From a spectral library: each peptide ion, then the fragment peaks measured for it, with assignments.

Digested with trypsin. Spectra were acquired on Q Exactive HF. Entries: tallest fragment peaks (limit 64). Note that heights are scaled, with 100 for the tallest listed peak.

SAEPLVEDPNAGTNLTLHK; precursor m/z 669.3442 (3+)
120.081 | 42
126.055 | 8
129.102 | 80 y1-H2O+
130.050 | 9
130.086 | 18 y1-NH3+
131.081 | 54 a2+
136.076 | 100
143.118 | 9
147.113 | 20 y1+
155.081 | 10
156.077 | 34
157.134 | 14
159.077 | 55 b2+
159.092 | 16
169.134 | 16
171.113 | 12
173.129 | 17
175.119 | 25
181.097 | 10
182.080 | 10
183.149 | 51
185.165 | 20
187.108 | 8
187.144 | 8
195.113 | 15
197.130 | 9
199.107 | 13
201.123 | 18
211.144 | 40
212.103 | 20
215.139 | 9
216.098 | 11
216.186 | 14
226.119 | 9
227.102 | 15
229.118 | 9
240.135 | 11
244.166 | 8
245.077 | 8
251.150 | 13
262.150 | 8
266.159 | 11 y2-H2O+
269.162 | 9
272.171 | 32
283.142 | 9 internal-PNA
284.124 | 11
284.172 | 18 y2+
288.118 | 8 b3+
292.165 | 10
299.135 | 8
361.028 | 9
389.218 | 8
393.245 | 10
397.254 | 8 y3+
439.255 | 8 internal-EPLV
454.208 | 16
498.301 | 9 y4+
554.281 | 24 internal-PLVED
583.324 | 10 y11++
765.380 | 8
883.498 | 12 y8+
952.541 | 8
954.531 | 11 y9+
1165.629 | 17 y11+
Posterior probability: 0.99

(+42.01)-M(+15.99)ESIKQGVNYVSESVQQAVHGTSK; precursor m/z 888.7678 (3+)
120.081 | 15
129.102 | 24 y1-H2O+
130.086 | 7 y1-NH3+
136.076 | 100 immonium Y
141.102 | 7
147.112 | 7 y1+
159.112 | 8 internal-VS-CO
183.148 | 8
187.108 | 8 internal-VS
189.087 | 9 internal-TS
190.053 | 82 b1+
195.088 | 9 internal-HG
201.122 | 7 internal-SI
211.145 | 7
215.140 | 7
216.466 | 9
216.485 | 11
217.081 | 14 internal-ES
228.135 | 8 internal-VQ
234.144 | 13 y2+
250.119 | 12
255.098 | 9 b2-CH4SO+
286.104 | 11 internal-SES-H2O
294.181 | 9
304.112 | 7 internal-SES
319.094 | 16 b2+
344.180 | 8
357.171 | 7
374.200 | 9 y4-H2O+
377.183 | 7 internal-VNY
388.118 | 30 b3-H2O+
392.213 | 36 y4+
406.126 | 17 b3+
413.252 | 14 internal-KQGV
501.200 | 22 b4-H2O+
510.268 | 8
511.263 | 14 y5-H2O+
516.223 | 21
527.291 | 17
529.273 | 69 y5+
545.231 | 8
547.260 | 7
604.777 | 9 b10++
628.339 | 21 y6+
673.346 | 11
690.351 | 21
699.379 | 28 y7+
809.424 | 7 y8-H2O+
810.405 | 16 y15++
827.426 | 17 y8+
856.446 | 15
937.476 | 8 y9-H2O+
938.463 | 21 y9-NH3+
955.494 | 29 y9+
1045.495 | 36 b9+
1047.482 | 9
1054.578 | 12 y10+
1141.582 | 18 y11+
1208.552 | 11 b10+
1270.638 | 8 y12+
1357.675 | 29 y13+
1358.651 | 19
1359.675 | 11
1456.745 | 9 y14+
Posterior probability: 0.99

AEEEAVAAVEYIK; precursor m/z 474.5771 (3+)
120.081 | 67
129.102 | 87 y1-H2O+
130.086 | 48 y1-NH3+
136.075 | 100 immonium Y
141.199 | 17
143.118 | 44 internal-AV-CO
147.112 | 72 y1+
155.082 | 22
171.113 | 56 internal-AV
173.091 | 33 a2+
175.119 | 38
181.097 | 18
197.127 | 23
199.106 | 23
201.087 | 83 b2+
201.122 | 29 internal-VE-CO
229.118 | 38 internal-VE
241.081 | 42 internal-EE-H2O
249.160 | 21
259.092 | 31 internal-EE
260.197 | 30 y2+
265.118 | 35 internal-EY-CO
284.124 | 18
285.110 | 17
285.181 | 23
293.111 | 20 internal-EY
300.155 | 43 internal-EAV
312.118 | 38 b3-H2O+
330.128 | 70 b3+
356.136 | 17
371.191 | 29 internal-EAVA
374.137 | 21
392.180 | 16 internal-VEY
393.193 | 15
423.258 | 56 y3+
427.563 | 16
438.294 | 40
459.172 | 23 b4+
463.218 | 22 internal-AVEY
534.289 | 23 y4-H2O+
537.278 | 26
552.302 | 26 y4+
636.345 | 24
651.364 | 35 y5+
722.407 | 37 y6+
749.418 | 22
793.440 | 25 y7+
Posterior probability: 0.99

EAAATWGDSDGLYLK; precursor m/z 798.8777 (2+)
120.081 | 73
125.071 | 12
129.066 | 12
129.103 | 88 y1-H2O+
130.065 | 25
130.087 | 28 y1-NH3+
136.076 | 100 immonium Y
143.082 | 18 internal-AA
147.113 | 46 y1+
155.082 | 31
159.092 | 74 immonium W
173.092 | 56 a2+
175.120 | 28
183.077 | 24 b2-H2O+
199.108 | 16
201.087 | 69 b2+
201.123 | 20
207.112 | 14
215.140 | 20
215.800 | 26
226.119 | 45
227.103 | 17
229.119 | 16
244.130 | 22 a3+
249.161 | 24
254.114 | 44 b3-H2O+
256.146 | 47
260.139 | 14
260.197 | 32 y2+
272.125 | 51 b3+
283.137 | 13
284.138 | 35
286.142 | 17 internal-DGL
288.203 | 13
297.156 | 27
334.178 | 18 internal-GLY
341.158 | 27
343.161 | 12 b4+
355.164 | 19
373.173 | 28 internal-SDGL
391.166 | 20
409.170 | 27
423.260 | 40 y3+
426.199 | 20 b5-H2O+
536.228 | 16
541.295 | 21
541.797 | 35
548.224 | 17
593.366 | 40 y5+
605.329 | 17
628.343 | 34
642.379 | 12
646.317 | 19
759.400 | 19
795.422 | 27 y7+
910.445 | 17 y8+
922.462 | 17
967.472 | 70 y9+
969.489 | 13
984.528 | 18
985.518 | 12
1153.547 | 35 y10+
1186.574 | 13
1254.590 | 18 y11+
Posterior probability: 0.99